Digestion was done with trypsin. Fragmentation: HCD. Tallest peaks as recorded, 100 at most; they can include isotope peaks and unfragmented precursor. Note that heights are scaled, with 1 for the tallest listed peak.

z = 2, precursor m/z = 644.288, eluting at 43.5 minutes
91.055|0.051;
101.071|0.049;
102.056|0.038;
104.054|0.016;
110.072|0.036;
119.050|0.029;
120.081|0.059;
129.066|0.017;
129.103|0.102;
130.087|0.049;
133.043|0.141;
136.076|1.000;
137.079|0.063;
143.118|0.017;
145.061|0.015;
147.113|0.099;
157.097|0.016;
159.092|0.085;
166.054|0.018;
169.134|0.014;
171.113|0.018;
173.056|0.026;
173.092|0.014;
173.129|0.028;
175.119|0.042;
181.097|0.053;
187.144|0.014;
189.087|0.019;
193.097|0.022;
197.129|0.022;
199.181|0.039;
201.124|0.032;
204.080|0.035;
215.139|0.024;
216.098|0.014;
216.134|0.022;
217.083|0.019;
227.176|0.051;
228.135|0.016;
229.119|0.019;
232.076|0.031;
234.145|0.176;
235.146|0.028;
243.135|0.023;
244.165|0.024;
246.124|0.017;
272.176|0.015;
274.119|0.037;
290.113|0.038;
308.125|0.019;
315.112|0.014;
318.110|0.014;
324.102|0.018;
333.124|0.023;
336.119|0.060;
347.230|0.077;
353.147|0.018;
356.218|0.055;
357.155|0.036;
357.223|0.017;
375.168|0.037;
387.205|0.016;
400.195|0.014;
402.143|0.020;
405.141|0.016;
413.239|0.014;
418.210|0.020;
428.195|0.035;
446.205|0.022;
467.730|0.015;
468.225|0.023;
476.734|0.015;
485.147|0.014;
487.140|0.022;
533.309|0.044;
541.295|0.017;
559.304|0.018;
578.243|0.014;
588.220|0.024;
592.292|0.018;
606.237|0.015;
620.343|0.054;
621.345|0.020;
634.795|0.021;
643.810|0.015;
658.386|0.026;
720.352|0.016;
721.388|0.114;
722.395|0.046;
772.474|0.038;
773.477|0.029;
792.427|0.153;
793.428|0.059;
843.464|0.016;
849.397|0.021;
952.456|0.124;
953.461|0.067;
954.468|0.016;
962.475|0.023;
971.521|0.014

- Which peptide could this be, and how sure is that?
  1. DGYC[+57.0215]ATSWISK 99%

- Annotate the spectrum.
  y1-H2O at 129.103, y1-NH3 at 130.087, imm. C(cam) at 133.043, imm. Y at 136.076, imm. Y isotope at 137.079, a2 at 145.061, y1 at 147.113, imm. W at 159.092, b2 at 173.056, internal-AT at 173.092, internal-IS-CO at 173.129, internal-TS at 189.087, internal-IS at 201.124, internal-C[+57.0215]A-CO at 204.080, y2-H2O at 216.134, internal-C[+57.0215]A at 232.076, y2 at 234.145, y2 isotope at 235.146, internal-SW-CO at 246.124, internal-SW at 274.119, a3 at 308.125, internal-C[+57.0215]AT-H2O at 315.112, b3-H2O at 318.110, internal-YC[+57.0215] at 324.102, internal-C[+57.0215]AT at 333.124, b3 at 336.119, y3 at 347.230, internal-TSW-H2O at 357.155, internal-TSW at 375.168, internal-SWI at 387.205, internal-ATSW at 446.205, y8-H2O^2 at 467.730, y8^2 at 476.734, y4 at 533.309, y5 at 620.343, y5 isotope at 621.345, y6 at 721.388, y6 isotope at 722.395, y7 at 792.427, y7 isotope at 793.428, y8 at 952.456, y8 isotope at 953.461, y8 2nd isotope at 954.468
Looks chimeric with: KSEITVNAQLEQSTEQK, 3+, precursor 645.00. Ions: y5 at 592.292, y6 at 720.352, b8 at 843.464, y7 at 849.397, y8 at 962.475, b9 at 971.521